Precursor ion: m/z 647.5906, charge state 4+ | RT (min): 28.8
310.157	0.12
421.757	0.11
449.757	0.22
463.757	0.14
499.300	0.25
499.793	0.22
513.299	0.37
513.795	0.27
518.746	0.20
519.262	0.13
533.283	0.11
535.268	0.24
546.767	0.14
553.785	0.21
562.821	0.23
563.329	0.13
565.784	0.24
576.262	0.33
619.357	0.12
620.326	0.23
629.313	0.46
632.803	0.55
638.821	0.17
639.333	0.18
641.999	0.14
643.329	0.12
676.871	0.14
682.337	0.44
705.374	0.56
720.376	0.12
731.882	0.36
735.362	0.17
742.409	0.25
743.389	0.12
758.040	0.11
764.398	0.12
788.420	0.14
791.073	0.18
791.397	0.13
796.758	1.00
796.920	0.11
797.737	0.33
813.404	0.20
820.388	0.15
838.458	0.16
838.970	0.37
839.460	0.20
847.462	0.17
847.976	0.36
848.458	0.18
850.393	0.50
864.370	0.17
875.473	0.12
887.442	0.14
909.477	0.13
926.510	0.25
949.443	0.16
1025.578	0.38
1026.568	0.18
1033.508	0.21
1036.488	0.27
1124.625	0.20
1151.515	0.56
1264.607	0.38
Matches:
#1 AQPPKQQSFLVVLDSVDDTSKER (firm, 99%)
Error: +1.7 ppm
Backbone bonds with an ion: 13 of 22
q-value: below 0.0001
Protein: prolyl oligopeptidase (MXAN_3129, Q1D7P1)
Location: 124-146
Observed mass: 2586.333 Da
Matched peaks:
310.157	0.12 (unknown)
421.757	0.11 (unknown)
449.757	0.22 (unknown)
463.757	0.14 (unknown)
499.300	0.25 (unknown)
499.793	0.22 (unknown)
513.299	0.37 (unknown)
513.795	0.27 (unknown)
518.746	0.20 (y9^2)
519.262	0.13 (unknown)
533.283	0.11 (unknown)
535.268	0.24 (unknown)
546.767	0.14 (unknown)
553.785	0.21 (unknown)
562.821	0.23 (unknown)
563.329	0.13 (unknown)
565.784	0.24 (unknown)
576.262	0.33 (y10^2)
619.357	0.12 (unknown)
620.326	0.23 (y5)
629.313	0.46 (unknown)
632.803	0.55 (y11^2)
638.821	0.17 (unknown)
639.333	0.18 (unknown)
641.999	0.14 (unknown)
643.329	0.12 (precursor-NH3^4)
676.871	0.14 (unknown)
682.337	0.44 (y12^2)
705.374	0.56 (unknown)
720.376	0.12 (unknown)
731.882	0.36 (y13^2)
735.362	0.17 (y6)
742.409	0.25 (unknown)
743.389	0.12 (unknown)
758.040	0.11 (unknown)
764.398	0.12 (y20^3)
788.420	0.14 (y14^2)
791.073	0.18 (unknown)
791.397	0.13 (unknown)
796.758	1.00 (y21^3)
796.920	0.11 (unknown)
797.737	0.33 (unknown)
813.404	0.20 (unknown)
820.388	0.15 (unknown)
838.458	0.16 (unknown)
838.970	0.37 (unknown)
839.460	0.20 (unknown)
847.462	0.17 (unknown)
847.976	0.36 (unknown)
848.458	0.18 (unknown)
850.393	0.50 (y7)
864.370	0.17 (unknown)
875.473	0.12 (unknown)
887.442	0.14 (unknown)
909.477	0.13 (unknown)
926.510	0.25 (unknown)
949.443	0.16 (y8)
1025.578	0.38 (unknown)
1026.568	0.18 (unknown)
1033.508	0.21 (y18^2)
1036.488	0.27 (y9)
1124.625	0.20 (unknown)
1151.515	0.56 (y10)
1264.607	0.38 (y11)

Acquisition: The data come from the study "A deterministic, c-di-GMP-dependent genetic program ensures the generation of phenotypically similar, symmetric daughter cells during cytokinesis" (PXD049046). Sample organism: Myxococcus xanthus. Recorded for this sample: material: cells; treatment: biotin 100 µM and cephalexin 35 µg/ml; time: 4 h; medium: 1% CTT liquid medium; extract: streptavidin enrichment of biotinylated proteins, on-bead tryptic digest. The protease here was trypsin. Fragmentation: HCD; instrument: Orbitrap Exploris 480.